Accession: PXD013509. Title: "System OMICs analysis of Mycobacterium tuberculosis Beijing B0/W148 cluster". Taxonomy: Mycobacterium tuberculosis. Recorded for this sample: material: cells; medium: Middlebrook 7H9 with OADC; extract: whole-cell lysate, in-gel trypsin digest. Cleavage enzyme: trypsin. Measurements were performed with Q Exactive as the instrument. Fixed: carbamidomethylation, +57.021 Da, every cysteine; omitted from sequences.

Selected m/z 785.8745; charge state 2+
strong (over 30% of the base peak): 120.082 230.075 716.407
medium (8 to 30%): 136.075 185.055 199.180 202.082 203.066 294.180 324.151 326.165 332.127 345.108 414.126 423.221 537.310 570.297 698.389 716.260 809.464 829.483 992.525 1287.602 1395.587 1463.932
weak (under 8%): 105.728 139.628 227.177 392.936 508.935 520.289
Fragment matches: {"294.180": "y2+", "716.407": "y6+", "829.483": "y7+", "230.075": "b2+", "345.108": "b3+", "698.389": "y6-H2O+", "414.126": "b4-H2O+", "202.082": "a2+", "185.055": "int(DS-H2O)", "203.066": "int(DS)", "570.297": "int(PPEVF)", "120.082": "immonium F", "136.075": "immonium Y"}
Putative peptide: NDDSFYLPPEVFK [strong]
Modified residues: none; Chemical formula: C74H103N15O23; Theoretical neutral mass: 1569.7351 Da; Protein: Siderophore exporter MmpL4 (mmpL4, P9WJV3); Observed mass: 1569.734 Da; Order not fixed by the main ion series: N1-D2, S4-Y6, P8-V11, F12-K13